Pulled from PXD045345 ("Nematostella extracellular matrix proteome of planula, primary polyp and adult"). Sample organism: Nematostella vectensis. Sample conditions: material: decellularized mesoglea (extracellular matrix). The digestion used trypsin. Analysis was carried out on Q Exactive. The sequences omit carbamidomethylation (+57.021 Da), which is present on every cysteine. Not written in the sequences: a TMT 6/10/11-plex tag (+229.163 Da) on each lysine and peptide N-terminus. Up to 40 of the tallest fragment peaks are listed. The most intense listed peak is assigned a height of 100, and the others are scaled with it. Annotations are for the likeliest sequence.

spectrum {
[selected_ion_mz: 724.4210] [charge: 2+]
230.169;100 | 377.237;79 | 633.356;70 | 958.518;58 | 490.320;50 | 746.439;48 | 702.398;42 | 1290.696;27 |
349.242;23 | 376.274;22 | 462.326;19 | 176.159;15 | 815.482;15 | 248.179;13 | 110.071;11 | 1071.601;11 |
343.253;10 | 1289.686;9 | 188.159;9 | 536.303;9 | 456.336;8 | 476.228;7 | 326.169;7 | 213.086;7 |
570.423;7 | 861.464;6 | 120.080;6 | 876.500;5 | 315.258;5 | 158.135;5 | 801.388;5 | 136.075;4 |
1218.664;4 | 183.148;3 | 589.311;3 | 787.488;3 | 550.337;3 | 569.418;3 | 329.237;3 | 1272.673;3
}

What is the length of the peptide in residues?
Length: 8 residues.

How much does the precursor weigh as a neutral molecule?
Neutral mass = 2 × (m/z − 1.00728) = 1446.827 Da.

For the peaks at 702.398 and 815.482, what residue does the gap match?
With a residue mass of 113.084, leucine or isoleucine (L/I) matches the gap of 113.084.

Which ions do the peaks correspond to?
[(376.274, "y1"), (536.303, "y2"), (633.356, "y3"), (746.439, "y4"), (861.464, "y5"), (958.518, "y6"), (1071.601, "y7"), (377.237, "b1"), (490.320, "b2"), (702.398, "b4"), (815.482, "b5"), (349.242, "a1"), (462.326, "a2"), (787.488, "a5"), (213.086, "PD internal"), (326.169, "LPD internal"), (120.080, "immonium F"), (230.169, "tag ion")]

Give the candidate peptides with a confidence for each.
FLPDLPCK
Match confidence: 0.99

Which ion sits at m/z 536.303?
The m/z 536.303 peak is y2, meaning the last 2 residues (CK), charge 1+.